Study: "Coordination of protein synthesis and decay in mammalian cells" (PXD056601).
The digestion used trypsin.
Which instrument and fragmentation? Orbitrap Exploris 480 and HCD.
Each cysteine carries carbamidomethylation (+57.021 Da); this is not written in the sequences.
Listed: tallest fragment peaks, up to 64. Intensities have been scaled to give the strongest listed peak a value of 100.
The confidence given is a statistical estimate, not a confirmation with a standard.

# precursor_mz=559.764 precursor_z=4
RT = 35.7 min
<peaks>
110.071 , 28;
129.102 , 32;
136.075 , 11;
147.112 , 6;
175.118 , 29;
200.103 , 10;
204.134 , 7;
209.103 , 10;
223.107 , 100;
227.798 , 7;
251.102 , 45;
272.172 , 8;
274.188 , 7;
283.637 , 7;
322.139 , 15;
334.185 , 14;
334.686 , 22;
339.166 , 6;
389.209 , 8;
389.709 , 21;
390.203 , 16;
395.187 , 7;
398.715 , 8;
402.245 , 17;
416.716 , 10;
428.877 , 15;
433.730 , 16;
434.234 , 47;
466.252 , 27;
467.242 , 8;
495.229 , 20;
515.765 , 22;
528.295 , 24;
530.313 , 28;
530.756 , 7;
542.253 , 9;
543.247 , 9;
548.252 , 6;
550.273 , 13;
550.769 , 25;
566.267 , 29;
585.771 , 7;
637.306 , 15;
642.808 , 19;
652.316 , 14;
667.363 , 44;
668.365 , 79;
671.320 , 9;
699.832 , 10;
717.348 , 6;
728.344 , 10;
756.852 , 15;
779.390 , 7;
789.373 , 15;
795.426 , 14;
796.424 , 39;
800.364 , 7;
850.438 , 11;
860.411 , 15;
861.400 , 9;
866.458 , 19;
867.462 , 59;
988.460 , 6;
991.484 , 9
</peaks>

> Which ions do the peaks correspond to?
175.118 (y1) | 466.252 (y4) | 652.316 (y6) | 789.373 (y7) | 395.187 (y7(2+)) | 860.411 (y8) | 988.460 (y9) | 642.808 (y12(2+)) | 428.877 (y12(3+)) | 671.320 (y13(2+)) | 699.832 (y14(2+)) | 728.344 (y15(2+)) | 756.852 (y16(2+)) | 800.364 (y17(2+)) | 209.103 (b2) | 495.229 (b6) | 566.267 (b7) | 283.637 (b7(2+)) | 637.306 (b8) | 585.771 (y11-NH3(2+)) | 548.252 (b7-H2O) | 200.103 (int(AGA)) | 110.071 (imm. H)

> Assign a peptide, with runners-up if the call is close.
{"AHSAGAAASGGGGPQAQAHGEPHGR": "almost certain"}

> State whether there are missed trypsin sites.
No.